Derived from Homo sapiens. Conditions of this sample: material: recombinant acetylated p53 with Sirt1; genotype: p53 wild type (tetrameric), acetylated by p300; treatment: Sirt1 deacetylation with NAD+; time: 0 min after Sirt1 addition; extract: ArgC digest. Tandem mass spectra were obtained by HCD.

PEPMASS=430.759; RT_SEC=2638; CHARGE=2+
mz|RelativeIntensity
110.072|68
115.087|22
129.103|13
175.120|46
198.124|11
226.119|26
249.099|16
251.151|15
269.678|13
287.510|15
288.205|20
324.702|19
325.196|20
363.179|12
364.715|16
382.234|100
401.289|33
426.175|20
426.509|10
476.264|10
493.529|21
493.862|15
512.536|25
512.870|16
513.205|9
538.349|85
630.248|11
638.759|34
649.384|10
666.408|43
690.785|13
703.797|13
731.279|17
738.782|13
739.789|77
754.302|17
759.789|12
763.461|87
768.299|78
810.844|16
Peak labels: 382.23 = y6++, 763.46 = y6, 538.35 = y4, 110.07 = Imm-H, 175.12 = y1, 666.41 = y5, 401.29 = y3, 226.12 = internal PQ, 325.20 = y5-NH3++, 288.21 = y2, 251.15 = internal HL, 269.68 = y4++, 363.18 = internal PQH, 198.12 = internal PQ-CO, 649.38 = y5-NH3, 476.26 = internal PQHL
First choice: PPQHLIR
Match confidence: secure
Mods: none
Cleavages seen: 6 of 6
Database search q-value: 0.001
From protein: Cellular tumor antigen p53 (TP53, P04637)
Residues: 190-196
Precursor neutral mass: 859.503 Da
Termini: one end was not made by the enzyme
Stretches of unproven order: none